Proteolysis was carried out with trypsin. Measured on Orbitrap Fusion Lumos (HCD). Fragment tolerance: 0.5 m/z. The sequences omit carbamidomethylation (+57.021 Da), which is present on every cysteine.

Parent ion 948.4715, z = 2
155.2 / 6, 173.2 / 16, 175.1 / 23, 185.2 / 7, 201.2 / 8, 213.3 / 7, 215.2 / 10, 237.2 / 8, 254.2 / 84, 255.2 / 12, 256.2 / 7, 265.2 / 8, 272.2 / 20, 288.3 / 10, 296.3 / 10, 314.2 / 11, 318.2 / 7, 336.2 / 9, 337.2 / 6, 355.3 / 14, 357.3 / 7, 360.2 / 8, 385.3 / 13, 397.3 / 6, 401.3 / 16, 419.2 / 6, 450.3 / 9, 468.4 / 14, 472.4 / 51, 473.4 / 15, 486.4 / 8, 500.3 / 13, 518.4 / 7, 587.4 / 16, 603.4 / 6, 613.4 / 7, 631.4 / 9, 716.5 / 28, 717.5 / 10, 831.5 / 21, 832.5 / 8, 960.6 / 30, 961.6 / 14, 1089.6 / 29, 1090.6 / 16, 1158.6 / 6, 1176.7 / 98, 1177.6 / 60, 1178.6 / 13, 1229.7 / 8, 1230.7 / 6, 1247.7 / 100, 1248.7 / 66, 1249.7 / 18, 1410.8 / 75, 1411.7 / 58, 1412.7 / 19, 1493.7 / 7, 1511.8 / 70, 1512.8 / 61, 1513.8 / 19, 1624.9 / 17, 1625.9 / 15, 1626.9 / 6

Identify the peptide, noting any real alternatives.
ATVLTYASEEDEDALLR (confident, 99%)

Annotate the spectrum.
  155.2 b2-H2O
  173.2 b2
  175.1 y1
  254.2 b3-H2O
  272.2 b3
  288.3 y2
  357.3 a4
  385.3 b4
  401.3 y3
  468.4 b5-H2O
  472.4 y4
  473.4 y4 13C
  486.4 b5
  587.4 y5
  631.4 b6-H2O
  716.5 y6
  717.5 y6 13C
  831.5 y7
  832.5 y7 13C
  960.6 y8
  961.6 y8 13C
  1089.6 y9
  1090.6 y9 13C
  1158.6 y10-H2O
  1176.7 y10
  1177.6 y10 13C
  1229.7 y11-H2O
  1247.7 y11
  1248.7 y11 13C
  1410.8 y12
  1411.7 y12 13C
  1493.7 y13-H2O
  1511.8 y13
  1512.8 y13 13C
  1624.9 y14
  1625.9 y14 13C

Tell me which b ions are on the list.
b2, b3, b4 and b5.